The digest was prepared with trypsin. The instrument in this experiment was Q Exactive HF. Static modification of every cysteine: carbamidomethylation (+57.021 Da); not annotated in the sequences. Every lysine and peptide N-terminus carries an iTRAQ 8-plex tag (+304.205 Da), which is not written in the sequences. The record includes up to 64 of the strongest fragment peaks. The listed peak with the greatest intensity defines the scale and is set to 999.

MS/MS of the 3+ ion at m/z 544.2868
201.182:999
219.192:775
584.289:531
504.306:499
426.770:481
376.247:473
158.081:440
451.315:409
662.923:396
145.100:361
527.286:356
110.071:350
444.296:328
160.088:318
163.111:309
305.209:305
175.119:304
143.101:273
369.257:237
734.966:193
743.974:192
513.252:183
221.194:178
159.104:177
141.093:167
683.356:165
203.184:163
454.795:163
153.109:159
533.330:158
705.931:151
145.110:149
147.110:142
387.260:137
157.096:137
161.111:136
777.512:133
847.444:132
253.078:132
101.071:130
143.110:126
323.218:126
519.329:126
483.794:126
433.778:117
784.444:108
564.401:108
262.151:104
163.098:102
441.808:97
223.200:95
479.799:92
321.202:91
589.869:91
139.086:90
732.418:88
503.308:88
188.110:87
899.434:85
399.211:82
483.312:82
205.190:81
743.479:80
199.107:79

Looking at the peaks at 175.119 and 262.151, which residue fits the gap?
Peak-to-peak difference 87.032; matches serine (S), residue mass 87.032.

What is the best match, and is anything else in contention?
  AQLDDTVANHSR: 99%

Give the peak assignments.
584.289 = y5, 504.306 = b2, 376.247 = b1, 110.071 = immonium H, 175.119 = y1, 513.252 = y4, 683.356 = y6, 847.444 = b5, 101.071 = immonium Q, 262.151 = y2, 732.418 = b4, 899.434 = y8, 399.211 = y3

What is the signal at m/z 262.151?
m/z 262.151 is y2: the last 2 residues (SR), charge 1+.

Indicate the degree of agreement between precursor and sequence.
Computed m/z 544.2865, giving +0.5 ppm error.

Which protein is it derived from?
Putative ribosome-binding protein 1-like isoform X11 (C7M84_012482, A0A423UA04), residues 406 to 417.

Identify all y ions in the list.
y1, y2, y3, y4, y5, y6 and y8.